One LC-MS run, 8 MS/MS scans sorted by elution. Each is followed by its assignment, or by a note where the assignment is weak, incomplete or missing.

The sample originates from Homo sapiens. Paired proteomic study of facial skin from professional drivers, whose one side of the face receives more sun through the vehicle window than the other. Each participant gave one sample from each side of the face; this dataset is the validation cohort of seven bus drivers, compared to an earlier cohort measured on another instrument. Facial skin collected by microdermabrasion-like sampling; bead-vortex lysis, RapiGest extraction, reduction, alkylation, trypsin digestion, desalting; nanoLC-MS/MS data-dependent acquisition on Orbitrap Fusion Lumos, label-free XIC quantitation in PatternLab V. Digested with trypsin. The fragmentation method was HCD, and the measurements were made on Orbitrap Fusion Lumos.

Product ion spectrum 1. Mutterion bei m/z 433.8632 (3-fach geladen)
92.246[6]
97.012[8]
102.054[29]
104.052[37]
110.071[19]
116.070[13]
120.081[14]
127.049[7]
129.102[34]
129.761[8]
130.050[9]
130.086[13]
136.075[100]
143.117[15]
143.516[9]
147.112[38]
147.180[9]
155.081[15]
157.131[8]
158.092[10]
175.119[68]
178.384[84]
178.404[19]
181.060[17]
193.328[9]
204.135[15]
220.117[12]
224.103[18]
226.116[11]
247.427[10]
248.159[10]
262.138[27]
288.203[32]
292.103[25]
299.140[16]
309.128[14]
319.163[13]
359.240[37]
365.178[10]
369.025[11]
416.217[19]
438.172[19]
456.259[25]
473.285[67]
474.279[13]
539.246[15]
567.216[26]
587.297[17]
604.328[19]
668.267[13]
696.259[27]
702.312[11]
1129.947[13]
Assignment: (+57.02)-NHEEEMNALR
Confidence: tentative
Lower-ranked matches: NH(+57.02)EEEMNALR (doubtful)
Matched peaks (first sequence): {"102.054": "imm E", "104.052": "imm M", "110.071": "imm H", "158.092": "y1-NH3", "175.119": "y1", "288.203": "y2", "292.103": "b2-NH3", "309.128": "b2", "359.240": "y3", "438.172": "b3", "456.259": "y4-NH3", "473.285": "y4", "567.216": "b4", "587.297": "y5-NH3", "604.328": "y5", "668.267": "a5", "696.259": "b5"}

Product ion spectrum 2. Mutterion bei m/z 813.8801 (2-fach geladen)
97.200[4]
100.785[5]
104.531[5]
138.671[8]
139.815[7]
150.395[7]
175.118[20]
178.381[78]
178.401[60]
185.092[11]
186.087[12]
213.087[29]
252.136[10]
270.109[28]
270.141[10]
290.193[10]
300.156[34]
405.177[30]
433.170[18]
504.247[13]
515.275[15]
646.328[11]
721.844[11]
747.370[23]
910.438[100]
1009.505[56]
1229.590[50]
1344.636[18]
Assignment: ANPDGYVYTQTQNR
Confidence: confident
Precursor mass error: +1.4 ppm
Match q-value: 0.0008
Protein: Carboxypeptidase A4 (CPA4, Q9UI42)
Protein's organism: Homo sapiens
Matched peaks: {"175.118": "y1", "185.092": "int PD-CO", "186.087": "b2", "213.087": "int PD", "270.109": "int PDG", "433.170": "int PDGY", "646.328": "y5", "747.370": "y6", "910.438": "y7", "1009.505": "y8", "1229.590": "y10"}

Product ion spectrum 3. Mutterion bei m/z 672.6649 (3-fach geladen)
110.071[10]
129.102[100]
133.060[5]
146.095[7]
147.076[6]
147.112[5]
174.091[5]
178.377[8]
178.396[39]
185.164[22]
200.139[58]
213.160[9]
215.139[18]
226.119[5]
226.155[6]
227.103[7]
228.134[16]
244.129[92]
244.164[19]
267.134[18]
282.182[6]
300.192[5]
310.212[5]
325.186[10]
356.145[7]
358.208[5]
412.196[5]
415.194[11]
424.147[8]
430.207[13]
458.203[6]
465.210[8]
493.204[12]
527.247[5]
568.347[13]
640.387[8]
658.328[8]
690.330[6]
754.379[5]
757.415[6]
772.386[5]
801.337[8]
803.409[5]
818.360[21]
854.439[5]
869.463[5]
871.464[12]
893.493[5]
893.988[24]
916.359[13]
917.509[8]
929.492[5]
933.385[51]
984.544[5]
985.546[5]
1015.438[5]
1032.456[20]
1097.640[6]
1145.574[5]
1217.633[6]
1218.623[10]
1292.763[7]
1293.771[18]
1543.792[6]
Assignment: LVSLSEQNLVDC(+57.02)SRPQGN
Confidence: confident
Precursor mass error: -0.7 ppm
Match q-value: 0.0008
Protein: Cathepsin L2 (CTSV, O60911)
Protein's organism: Homo sapiens
Matched peaks: {"133.060": "y1", "185.164": "a2", "213.160": "b2", "282.182": "b3-H2O", "300.192": "b3", "415.194": "y4", "658.328": "y6", "757.415": "b7", "801.337": "y7-NH3", "818.360": "y7", "871.464": "b8", "916.359": "y8-NH3", "933.385": "y8", "984.544": "b9", "985.546": "b9 isotope", "1015.438": "y9-NH3", "1032.456": "y9"}

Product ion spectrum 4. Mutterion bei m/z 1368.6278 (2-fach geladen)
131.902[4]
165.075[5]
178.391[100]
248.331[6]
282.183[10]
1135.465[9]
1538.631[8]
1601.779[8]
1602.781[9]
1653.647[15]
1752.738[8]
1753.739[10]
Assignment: LVSLSEQNLVDC(+57.02)SRPQGNQGC(+57.02)NGGF
Confidence: tentative
Matched peaks: {"282.183": "b3-H2O", "1135.465": "y11", "1538.631": "y14", "1601.779": "b14", "1602.781": "b14 isotope", "1653.647": "y15", "1752.738": "y16", "1753.739": "y16 isotope"}

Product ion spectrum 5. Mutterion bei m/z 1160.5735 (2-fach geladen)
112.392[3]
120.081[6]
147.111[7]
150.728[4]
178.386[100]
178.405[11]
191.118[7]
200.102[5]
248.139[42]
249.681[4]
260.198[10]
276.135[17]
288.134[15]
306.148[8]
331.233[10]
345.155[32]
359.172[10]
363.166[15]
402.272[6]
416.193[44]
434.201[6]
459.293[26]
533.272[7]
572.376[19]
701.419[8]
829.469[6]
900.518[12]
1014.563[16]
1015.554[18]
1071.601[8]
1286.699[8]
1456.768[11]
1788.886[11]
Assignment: (+57.02)-AFSAVDTDGNGTINAQELGAALK
Confidence: leaning
Matched peaks: {"120.081": "imm F", "147.111": "y1", "200.102": "int AQ", "248.139": "a2", "260.198": "y2", "276.135": "b2", "331.233": "y3", "345.155": "b3-H2O", "363.166": "b3", "402.272": "y4", "416.193": "b4-H2O", "434.201": "b4", "459.293": "y5", "533.272": "b5", "572.376": "y6", "701.419": "y7", "829.469": "y8", "900.518": "y9", "1014.563": "y10", "1456.768": "y15"}

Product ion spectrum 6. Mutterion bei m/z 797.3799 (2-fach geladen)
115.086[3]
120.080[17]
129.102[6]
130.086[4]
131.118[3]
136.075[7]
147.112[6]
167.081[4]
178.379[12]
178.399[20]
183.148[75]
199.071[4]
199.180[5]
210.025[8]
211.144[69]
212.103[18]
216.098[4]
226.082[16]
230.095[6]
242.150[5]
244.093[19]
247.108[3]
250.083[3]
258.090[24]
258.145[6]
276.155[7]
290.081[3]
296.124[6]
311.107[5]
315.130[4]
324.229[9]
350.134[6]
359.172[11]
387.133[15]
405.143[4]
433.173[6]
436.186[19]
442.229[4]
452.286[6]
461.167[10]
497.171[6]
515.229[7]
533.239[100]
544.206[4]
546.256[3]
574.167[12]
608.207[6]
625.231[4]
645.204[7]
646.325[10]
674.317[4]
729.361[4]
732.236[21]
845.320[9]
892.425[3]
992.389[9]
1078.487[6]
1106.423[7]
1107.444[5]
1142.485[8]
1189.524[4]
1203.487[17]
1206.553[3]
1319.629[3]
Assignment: PLIQGEYM(+15.99)IPC(+57.02)EK
Confidence: fairly confident
Precursor mass error: -7.9 ppm
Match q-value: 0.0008
Protein: Cathepsin D (CTSD, P07339)
Protein's organism: Homo sapiens
Matched peaks: {"129.102": "y1-H2O", "130.086": "y1-NH3", "136.075": "imm Y", "147.112": "y1", "183.148": "a2", "211.144": "b2", "230.095": "int PC(+57.02)-CO", "242.150": "int IQ", "258.090": "int PC(+57.02)", "258.145": "y2-H2O", "276.155": "y2", "290.081": "int C(+57.02)E", "311.107": "int YM(+15.99)", "315.130": "int QGE", "324.229": "b3", "350.134": "int GEY", "387.133": "int PC(+57.02)E", "436.186": "y3", "452.286": "b4", "497.171": "int GEYM(+15.99)", "515.229": "y4-H2O", "533.239": "y4", "646.325": "y5", "729.361": "y6-CH4SO", "892.425": "y7-CH4SO", "1078.487": "y9-CH4SO", "1142.485": "y9", "1206.553": "y10-CH4SO", "1319.629": "y11-CH4SO"}

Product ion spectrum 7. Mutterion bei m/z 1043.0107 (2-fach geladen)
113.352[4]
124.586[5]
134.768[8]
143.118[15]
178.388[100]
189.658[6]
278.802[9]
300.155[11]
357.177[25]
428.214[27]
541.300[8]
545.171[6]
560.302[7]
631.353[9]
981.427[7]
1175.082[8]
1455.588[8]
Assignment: (+57.02)-LEGAIAEAEQQGEAALNDAK
Confidence: tentative
Matched peaks: {"143.118": "a1", "300.155": "b2", "357.177": "b3", "428.214": "b4", "541.300": "b5", "560.302": "y5"}

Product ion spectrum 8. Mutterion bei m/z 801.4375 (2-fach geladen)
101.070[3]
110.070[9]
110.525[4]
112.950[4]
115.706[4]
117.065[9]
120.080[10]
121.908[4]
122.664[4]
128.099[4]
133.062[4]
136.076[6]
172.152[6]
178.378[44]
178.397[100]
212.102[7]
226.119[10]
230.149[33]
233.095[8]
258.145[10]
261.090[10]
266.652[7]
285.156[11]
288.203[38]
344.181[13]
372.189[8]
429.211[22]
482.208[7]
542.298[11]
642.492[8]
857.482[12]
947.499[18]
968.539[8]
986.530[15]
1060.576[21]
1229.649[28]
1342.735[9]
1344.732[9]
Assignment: (+57.02)-SINGILFPGGSVDLR
Confidence: doubtful
Matched peaks: {"117.065": "a1", "120.080": "imm F", "212.102": "int PGG", "230.149": "a2", "258.145": "b2", "285.156": "int ING", "288.203": "y2", "372.189": "b3", "429.211": "b4", "542.298": "b5", "947.499": "y9", "1060.576": "y10", "1344.732": "y13"}